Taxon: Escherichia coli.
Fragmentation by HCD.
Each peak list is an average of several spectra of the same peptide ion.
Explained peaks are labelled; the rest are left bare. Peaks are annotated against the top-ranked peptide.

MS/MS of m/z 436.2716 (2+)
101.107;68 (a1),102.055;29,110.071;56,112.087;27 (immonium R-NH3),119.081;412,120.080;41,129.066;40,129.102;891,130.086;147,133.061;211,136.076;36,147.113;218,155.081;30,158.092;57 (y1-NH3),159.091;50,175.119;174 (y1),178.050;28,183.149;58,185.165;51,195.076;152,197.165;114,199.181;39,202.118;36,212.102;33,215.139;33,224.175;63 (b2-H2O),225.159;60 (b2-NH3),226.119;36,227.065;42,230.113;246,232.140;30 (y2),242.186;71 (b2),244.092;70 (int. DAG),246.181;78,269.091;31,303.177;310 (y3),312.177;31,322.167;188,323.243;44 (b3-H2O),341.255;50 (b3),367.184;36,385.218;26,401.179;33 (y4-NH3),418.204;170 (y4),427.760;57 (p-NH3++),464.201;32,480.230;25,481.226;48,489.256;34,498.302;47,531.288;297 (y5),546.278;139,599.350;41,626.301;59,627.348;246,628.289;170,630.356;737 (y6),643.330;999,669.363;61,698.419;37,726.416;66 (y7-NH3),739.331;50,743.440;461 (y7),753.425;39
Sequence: KLVIDAGR 99%
Elemental formula: C38H70N12O11; Matched intensity: 34%